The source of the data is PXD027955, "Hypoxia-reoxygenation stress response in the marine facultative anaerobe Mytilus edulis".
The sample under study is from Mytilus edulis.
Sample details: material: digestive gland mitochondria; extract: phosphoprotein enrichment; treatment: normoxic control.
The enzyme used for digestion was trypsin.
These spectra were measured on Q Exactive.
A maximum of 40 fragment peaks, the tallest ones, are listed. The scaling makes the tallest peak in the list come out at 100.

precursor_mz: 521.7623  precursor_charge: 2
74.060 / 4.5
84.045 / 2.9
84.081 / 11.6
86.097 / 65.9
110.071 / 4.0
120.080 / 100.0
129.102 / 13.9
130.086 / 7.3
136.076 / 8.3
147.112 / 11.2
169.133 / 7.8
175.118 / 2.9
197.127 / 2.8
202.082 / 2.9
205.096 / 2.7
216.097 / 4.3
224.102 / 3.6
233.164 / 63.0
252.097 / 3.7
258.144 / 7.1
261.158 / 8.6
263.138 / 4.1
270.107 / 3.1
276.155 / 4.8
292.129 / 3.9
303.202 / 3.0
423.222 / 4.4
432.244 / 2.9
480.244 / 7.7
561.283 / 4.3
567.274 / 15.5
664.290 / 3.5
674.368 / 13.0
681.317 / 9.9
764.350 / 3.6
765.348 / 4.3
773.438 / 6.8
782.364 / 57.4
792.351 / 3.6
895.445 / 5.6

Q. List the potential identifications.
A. FITNSGFEK - firm, 99%

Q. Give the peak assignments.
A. 120.080 [imm(F)] | 86.097 [imm(L/I)] | 233.164 [a2] | 782.364 [y7] | 567.274 [y5] | 129.102 [y1-H2O] | 84.081 [imm(K-NH3)] | 147.112 [y1] | 681.317 [y6] | 261.158 [b2] | 480.244 [y4] | 130.086 [y1-NH3] | 258.144 [y2-H2O] | 895.445 [y8] | 276.155 [y2] | 74.060 [imm(T)] | 423.222 [y3] | 216.097 [internal-TN] | 292.129 [internal-SGF] | 764.350 [y7-H2O] | 664.290 [y6-NH3] | 202.082 [internal-NS] | 84.045 [imm(E-H2O)] | 205.096 [internal-GF]

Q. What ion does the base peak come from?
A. What appears at m/z 120.080 is imm(F), namely the immonium ion of phenylalanine.